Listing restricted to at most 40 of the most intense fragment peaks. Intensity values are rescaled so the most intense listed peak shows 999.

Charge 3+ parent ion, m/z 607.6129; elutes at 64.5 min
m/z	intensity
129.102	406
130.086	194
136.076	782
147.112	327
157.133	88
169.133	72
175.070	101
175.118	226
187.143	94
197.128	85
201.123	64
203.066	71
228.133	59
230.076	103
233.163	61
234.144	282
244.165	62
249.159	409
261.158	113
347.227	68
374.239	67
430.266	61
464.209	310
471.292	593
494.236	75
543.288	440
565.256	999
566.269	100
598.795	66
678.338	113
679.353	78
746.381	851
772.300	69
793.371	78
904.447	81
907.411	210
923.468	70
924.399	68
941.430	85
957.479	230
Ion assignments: 175.118: y1, 464.209: y4, 565.256: y5, 678.338: y6, 793.371: y7, 907.411: y8, 203.066: b2, 175.070: a2
Interpretation: DSPGINQTTNDITSSDR
Probability: 90%
Modifications: none | Calculated monoisotopic mass: 1819.8184 Da | Explained intensity: 25% | Cleavages seen: 7 of 16 | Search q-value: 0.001 | Source protein: Histidine permease (HIP1, P06775) | Species: Saccharomyces cerevisiae

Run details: Sample species: Saccharomyces cerevisiae. Experimental condition: material: whole cell lysate, affinity pulldown eluate; medium: YPD; time: mid-exponential phase. The enzyme used for digestion was trypsin. What were the spectra measured on? Q Exactive.